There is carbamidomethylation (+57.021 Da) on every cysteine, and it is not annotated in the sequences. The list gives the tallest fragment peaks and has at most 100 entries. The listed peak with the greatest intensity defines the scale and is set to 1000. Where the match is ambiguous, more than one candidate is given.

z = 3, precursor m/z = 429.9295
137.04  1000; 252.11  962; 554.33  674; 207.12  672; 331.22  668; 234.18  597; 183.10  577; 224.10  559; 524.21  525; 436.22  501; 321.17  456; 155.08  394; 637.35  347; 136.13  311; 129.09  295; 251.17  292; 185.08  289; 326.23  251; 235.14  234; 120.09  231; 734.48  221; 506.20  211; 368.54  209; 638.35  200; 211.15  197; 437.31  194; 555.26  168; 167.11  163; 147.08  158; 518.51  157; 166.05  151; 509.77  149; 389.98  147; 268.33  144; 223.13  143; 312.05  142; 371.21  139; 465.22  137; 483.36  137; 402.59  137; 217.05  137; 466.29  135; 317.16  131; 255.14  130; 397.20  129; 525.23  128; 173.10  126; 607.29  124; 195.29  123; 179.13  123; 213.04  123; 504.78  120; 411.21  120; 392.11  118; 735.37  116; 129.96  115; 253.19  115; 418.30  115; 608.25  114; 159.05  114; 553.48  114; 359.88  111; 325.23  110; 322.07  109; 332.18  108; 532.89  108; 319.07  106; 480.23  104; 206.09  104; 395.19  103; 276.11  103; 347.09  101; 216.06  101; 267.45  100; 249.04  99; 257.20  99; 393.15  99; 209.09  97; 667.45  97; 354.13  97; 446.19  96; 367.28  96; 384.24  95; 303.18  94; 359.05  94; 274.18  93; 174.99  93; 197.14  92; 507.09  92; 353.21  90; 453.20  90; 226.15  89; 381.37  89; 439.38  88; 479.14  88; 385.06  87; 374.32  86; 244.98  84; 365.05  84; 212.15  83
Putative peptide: GR[Label:13C(6)15N(4)]PPK[Label:13C(6)15N(2)]PLGGGTPK[Label:13C(6)15N(2)] (confidence 99%)
Modifications: a heavy SILAC label on R2, a heavy SILAC label on K5 and a heavy SILAC label on K13; Chemical formula: C38[13C]18H96N10[15N]8O15; Intensity explained: 42%; Cleavages seen: 9 of 12; From protein: Sister chromatid cohesion protein PDS5 homolog B (PDS5B, Q9NTI5); Residues: 1291-1303; Organism: Homo sapiens
Peaks accounted for:
137.04	y1-18
155.08	y1
207.12	b2-17
224.10	b2
234.18	y2-18 or y5^2
252.11	y2
303.18	b3-18
321.17	b3
326.23	b6^2
353.21	y3
411.21	b8^2 or y12^3
418.30	b4
436.22	y9^2
524.21	y6
525.23	y6 iso1
532.89	y11^2
554.33	b5
555.26	b5 iso1
637.35	y7
734.48	y8
735.37	y8 iso1

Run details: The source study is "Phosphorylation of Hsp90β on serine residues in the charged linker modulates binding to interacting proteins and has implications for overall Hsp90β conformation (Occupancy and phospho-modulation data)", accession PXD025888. Sample species: Homo sapiens. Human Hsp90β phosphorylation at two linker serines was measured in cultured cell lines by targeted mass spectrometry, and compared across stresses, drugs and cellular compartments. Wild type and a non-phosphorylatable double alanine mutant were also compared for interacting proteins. The instrument used was Orbitrap Fusion. Fragment tolerance: 0.5 m/z.